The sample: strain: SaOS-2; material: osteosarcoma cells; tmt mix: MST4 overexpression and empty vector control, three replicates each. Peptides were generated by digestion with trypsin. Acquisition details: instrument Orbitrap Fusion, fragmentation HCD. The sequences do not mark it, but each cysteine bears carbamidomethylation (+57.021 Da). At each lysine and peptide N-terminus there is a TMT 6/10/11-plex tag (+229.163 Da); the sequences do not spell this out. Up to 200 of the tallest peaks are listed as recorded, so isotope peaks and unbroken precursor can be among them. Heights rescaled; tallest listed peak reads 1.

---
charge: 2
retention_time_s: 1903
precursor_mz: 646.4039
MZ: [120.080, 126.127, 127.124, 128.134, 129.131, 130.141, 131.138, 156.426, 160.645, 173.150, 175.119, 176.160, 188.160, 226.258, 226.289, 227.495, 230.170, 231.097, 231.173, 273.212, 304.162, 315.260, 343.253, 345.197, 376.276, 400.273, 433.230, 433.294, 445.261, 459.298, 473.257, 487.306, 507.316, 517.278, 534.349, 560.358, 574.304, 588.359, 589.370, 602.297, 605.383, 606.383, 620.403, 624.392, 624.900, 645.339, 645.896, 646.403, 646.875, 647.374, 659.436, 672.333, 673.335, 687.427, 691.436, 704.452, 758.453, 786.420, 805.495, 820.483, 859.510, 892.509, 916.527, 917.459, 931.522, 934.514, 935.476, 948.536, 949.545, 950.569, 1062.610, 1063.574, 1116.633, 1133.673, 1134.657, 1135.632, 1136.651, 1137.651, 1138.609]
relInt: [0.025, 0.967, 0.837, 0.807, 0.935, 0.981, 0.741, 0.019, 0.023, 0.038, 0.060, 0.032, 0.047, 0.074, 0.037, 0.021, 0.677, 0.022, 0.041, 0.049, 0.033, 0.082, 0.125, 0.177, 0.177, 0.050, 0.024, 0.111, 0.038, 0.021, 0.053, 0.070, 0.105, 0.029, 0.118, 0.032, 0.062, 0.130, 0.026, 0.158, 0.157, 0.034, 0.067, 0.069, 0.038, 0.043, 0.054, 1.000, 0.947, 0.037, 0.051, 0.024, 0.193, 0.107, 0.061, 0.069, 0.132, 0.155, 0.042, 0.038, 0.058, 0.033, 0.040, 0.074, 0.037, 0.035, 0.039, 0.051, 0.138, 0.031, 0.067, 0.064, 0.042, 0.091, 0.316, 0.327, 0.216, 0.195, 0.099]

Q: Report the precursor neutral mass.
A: Multiplying (m/z − 1.00728) by 2 gives a neutral mass of 1290.793 Da.

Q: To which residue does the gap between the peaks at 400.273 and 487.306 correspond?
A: The residue mass of serine (S) is 87.032, which matches the gap of 87.033.

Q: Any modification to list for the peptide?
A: No, none.

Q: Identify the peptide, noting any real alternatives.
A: LGSTVATGK (very strong)

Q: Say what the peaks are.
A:
646.403,precursor^2+
130.141,reporter ion
126.127,reporter ion
129.131,reporter ion
127.124,reporter ion
128.134,reporter ion
131.138,reporter ion
230.170,whole tag
376.276,y1
605.383,y4
949.545,y8
758.453,b6
588.359,b4
343.253,b1
534.349,y3
433.294,y2
687.427,b5
315.260,a1
487.306,b3
704.452,y5
859.510,b7
400.273,b2
805.495,y6
231.173,whole tag isotope
916.527,b8
931.522,y8-H2O
606.383,y4 isotope
892.509,y7
560.358,a4

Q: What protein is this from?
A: U3 small nucleolar RNA-associated protein 4 homolog (UTP4, Q969X6), residues 360 to 368.